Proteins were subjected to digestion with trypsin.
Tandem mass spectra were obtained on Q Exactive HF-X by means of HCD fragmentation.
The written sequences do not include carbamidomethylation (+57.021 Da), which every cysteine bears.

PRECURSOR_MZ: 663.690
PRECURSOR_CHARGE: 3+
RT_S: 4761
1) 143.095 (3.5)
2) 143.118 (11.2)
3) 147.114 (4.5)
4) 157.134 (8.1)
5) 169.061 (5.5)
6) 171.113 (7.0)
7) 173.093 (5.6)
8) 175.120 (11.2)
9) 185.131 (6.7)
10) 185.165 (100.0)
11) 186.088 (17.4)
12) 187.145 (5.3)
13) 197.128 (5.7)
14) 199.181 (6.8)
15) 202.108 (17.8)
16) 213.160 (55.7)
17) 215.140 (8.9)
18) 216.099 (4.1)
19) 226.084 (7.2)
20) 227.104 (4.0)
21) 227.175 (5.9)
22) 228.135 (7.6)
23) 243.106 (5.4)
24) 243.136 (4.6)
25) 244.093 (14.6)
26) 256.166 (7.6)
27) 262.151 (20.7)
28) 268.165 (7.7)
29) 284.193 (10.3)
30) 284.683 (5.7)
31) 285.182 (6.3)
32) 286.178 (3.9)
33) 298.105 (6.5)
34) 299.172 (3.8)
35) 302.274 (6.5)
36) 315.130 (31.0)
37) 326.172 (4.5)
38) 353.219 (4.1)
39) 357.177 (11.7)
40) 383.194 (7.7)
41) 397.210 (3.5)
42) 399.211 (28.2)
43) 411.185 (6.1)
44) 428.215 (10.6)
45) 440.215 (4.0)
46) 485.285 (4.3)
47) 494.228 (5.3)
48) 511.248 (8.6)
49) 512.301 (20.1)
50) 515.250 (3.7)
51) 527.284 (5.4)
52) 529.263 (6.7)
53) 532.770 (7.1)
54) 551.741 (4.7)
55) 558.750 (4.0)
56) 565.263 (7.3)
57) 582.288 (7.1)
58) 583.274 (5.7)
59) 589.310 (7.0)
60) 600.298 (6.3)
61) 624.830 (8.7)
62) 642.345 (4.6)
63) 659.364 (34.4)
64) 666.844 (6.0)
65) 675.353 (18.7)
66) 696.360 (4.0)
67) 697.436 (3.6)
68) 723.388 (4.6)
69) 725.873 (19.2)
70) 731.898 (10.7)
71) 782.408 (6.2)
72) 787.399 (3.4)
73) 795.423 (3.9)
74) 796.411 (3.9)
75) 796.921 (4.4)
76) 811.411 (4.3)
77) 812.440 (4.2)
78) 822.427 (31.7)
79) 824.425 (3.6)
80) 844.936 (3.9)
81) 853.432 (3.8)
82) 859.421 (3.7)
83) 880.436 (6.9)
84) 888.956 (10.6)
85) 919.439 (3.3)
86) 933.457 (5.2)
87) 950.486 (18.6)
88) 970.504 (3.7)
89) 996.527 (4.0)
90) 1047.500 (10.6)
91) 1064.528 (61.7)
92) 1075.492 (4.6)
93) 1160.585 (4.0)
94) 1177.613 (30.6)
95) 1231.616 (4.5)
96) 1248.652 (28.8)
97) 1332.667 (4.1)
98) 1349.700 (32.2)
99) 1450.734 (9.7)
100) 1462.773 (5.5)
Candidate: VLANELTAINQYFLHSR
Certainty: confident, 99%
Competing matches: nothing close
Mods: none | Molecular formula: C90H141N25O26 | Calculated monoisotopic mass: 1988.0480 Da | Backbone bonds with an ion: 14 of 16 | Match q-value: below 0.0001 | Measured neutral mass: 1988.048 Da | Order not shown by the fragments: V1-L2, F13-L14
Labelled peaks: 185.165 a2 | 1064.528 y8 | 213.160 b2 | 659.364 y5 | 1349.700 y11 | 822.427 y6 | 315.130 ANE internal | 1177.613 y9 | 1248.652 y10 | 399.211 y3 | 262.151 y2 | 675.353 y11++ | 950.486 y7 | 186.088 AN internal | 244.093 NE internal | 357.177 NEL internal | 175.120 y1 | 731.898 y12++ | 888.956 y15++ | 428.215 LANE internal | 1047.500 y8-NH3 | 215.140 LT internal | 624.830 y10++ | 268.165 LTA-H2O internal | 228.135 IN internal | 226.084 NE-H2O internal | 532.770 y8++ | 589.310 y9++ | 880.436 y15-NH3++ | 666.844 y11-NH3++ | 197.128 LT-H2O internal | 173.093 TA internal | 1462.773 y12 | 527.284 b5 | 187.145 LT-CO internal | 933.457 y7-NH3 | 243.136 EL internal | 723.388 y12-NH3++ | 1231.616 y10-NH3 | 1332.667 y11-NH3 | 216.099 NE-CO internal | 1160.585 y9-NH3 | 286.178 LTA internal | 796.411 y13++ | 795.423 b8-NH3 | 853.432 y14++ | 299.172 LAN internal